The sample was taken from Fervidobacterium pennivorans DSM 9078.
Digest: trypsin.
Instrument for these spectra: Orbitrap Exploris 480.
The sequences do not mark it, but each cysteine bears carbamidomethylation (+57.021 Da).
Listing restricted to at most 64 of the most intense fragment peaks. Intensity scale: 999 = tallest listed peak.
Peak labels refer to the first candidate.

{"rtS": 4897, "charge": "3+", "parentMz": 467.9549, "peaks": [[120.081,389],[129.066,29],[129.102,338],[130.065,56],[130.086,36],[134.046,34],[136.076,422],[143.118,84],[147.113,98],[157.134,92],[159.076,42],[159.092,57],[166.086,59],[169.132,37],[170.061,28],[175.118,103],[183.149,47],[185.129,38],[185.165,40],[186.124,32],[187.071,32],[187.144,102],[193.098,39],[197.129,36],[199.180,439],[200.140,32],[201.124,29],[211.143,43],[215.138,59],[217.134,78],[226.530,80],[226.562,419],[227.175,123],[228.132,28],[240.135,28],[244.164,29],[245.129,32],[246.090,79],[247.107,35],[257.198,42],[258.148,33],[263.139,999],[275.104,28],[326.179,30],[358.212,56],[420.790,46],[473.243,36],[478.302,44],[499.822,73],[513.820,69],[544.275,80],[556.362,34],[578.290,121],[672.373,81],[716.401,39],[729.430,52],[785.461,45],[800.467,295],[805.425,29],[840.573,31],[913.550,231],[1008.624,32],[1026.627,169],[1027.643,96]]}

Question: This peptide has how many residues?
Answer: It has 12 residues.

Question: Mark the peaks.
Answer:
166.086	y1 +F
263.139	y2 +P
227.175	b2 +LL
840.573	b7
420.790	b7^2
478.302	b8^2 +D
1026.627	b9 +A
513.820	b9^2
245.129	y2-H2O
358.212	y3-H2O
544.275	y5-H2O
169.132	b3-H2O^2
1008.624	b9-H2O
199.180	a2
120.081	Imm-F

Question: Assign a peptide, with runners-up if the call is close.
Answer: LLKKPFLDAIPF [confident]

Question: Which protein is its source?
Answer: Methionyl-tRNA formyltransferase (fmt, H9UD23), residues 98 to 109.